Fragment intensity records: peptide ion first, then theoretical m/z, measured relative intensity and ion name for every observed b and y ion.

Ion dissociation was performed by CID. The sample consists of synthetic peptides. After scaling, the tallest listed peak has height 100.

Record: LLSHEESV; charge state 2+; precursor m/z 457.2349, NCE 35
205.118 (34) [y2] 226.137 (1) [b4^2+] 227.175 (30) [b2] 334.161 (1) [y3] 344.151 (2) [y6^2+] 355.179 (4) [b6^2+] 398.695 (42) [b7^2+] 400.693 (9) [y7^2+]
451.266 (4) [b4] 463.203 (18) [y4] 580.309 (7) [b5] 600.262 (3) [y5] 687.294 (100) [y6] 709.352 (68) [b6] 796.384 (77) [b7] 800.378 (11) [y7]

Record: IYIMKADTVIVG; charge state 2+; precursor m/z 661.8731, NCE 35
277.155 (3) [b2] 288.192 (3) [y3] 387.260 (1) [y4] 390.239 (3) [b3] 488.308 (2) [y5] 518.281 (7) [b9^2+] 521.279 (3) [b4] 574.823 (36) [b10^2+]
603.335 (2) [y6] 605.331 (3) [y11^2+] 624.357 (100) [b11^2+] 649.374 (3) [b5] 720.411 (2) [b6] 802.467 (2) [y8] 835.438 (3) [b7] 933.507 (3) [y9]
936.486 (3) [b8] 1035.554 (19) [b9] 1046.591 (5) [y10] 1148.638 (37) [b10]

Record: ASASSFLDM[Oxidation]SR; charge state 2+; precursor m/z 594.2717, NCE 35
175.119 (2) [y1] 230.114 (2) [b3] 262.151 (14) [y2] 317.146 (10) [b4] 392.687 (2) [y6^2+] 404.178 (7) [b5] 409.186 (20) [y3] 436.203 (4) [y7^2+]
479.719 (11) [y8^2+] 515.237 (61) [y9^2+] 524.213 (100) [y4] 551.246 (15) [b6] 558.753 (10) [y10^2+] 637.297 (95) [y5] 664.330 (18) [b7] 779.357 (11) [b8]
784.366 (86) [y6] 871.398 (60) [y7] 926.392 (7) [b9] 958.430 (38) [y8] 1013.424 (4) [b10] 1029.467 (11) [y9]

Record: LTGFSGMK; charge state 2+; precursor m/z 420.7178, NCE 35
215.139 (32) [b2] 335.175 (2) [y3] 364.176 (2) [y7^2+] 569.275 (3) [y5] 626.297 (100) [y6] 727.344 (16) [y7]

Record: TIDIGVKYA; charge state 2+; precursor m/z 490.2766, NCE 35
215.139 (29) [b2] 253.118 (13) [y2] 330.166 (23) [b3] 381.213 (23) [y3] 443.250 (16) [b4] 445.753 (13) [b8^2+] 480.282 (9) [y4] 500.271 (3) [b5]
537.303 (45) [y5] 599.340 (16) [b6] 650.387 (17) [y6] 727.435 (12) [b7] 765.414 (100) [y7] 890.498 (7) [b8]

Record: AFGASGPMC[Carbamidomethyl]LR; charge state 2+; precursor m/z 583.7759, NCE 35
175.119 (3) [y1] 219.113 (16) [b2] 276.134 (27) [b3] 288.203 (9) [y2] 338.667 (3) [y5^2+] 347.171 (24) [b4] 367.178 (2) [y6^2+] 410.694 (15) [y7^2+]
434.203 (21) [b5] 446.212 (7) [y8^2+] 448.234 (11) [y3] 474.723 (33) [y9^2+] 491.225 (22) [b6] 548.257 (19) [y10^2+] 676.327 (60) [y5] 719.318 (4) [b8]
733.348 (78) [y6] 820.380 (100) [y7] 879.349 (6) [b9] 891.418 (10) [y8] 948.439 (45) [y9] 992.433 (4) [b10]

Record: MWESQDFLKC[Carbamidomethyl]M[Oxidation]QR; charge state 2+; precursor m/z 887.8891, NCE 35
318.127 (20) [b2] 447.170 (20) [b3] 450.213 (10) [y3] 610.244 (80) [y4] 664.808 (70) [y10^2+] 729.329 (50) [y11^2+] 738.339 (80) [y5] 777.287 (40) [b6]
822.369 (30) [y12^2+] 851.423 (60) [y6] 998.491 (100) [y7] 1037.440 (30) [b8] 1113.518 (50) [y8] 1241.577 (20) [y9] 1328.609 (30) [y10] 1457.651 (10) [y11]

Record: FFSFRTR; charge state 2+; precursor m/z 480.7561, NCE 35
175.119 (32) [y1] 276.167 (24) [y2] 290.172 (12) [y4^2+] 295.144 (44) [b2] 333.688 (61) [y5^2+] 382.176 (17) [b3] 393.700 (5) [b6^2+] 407.222 (76) [y6^2+]
432.268 (22) [y3] 579.336 (15) [y4] 666.368 (100) [y5] 685.346 (29) [b5] 786.393 (39) [b6] 813.437 (15) [y6]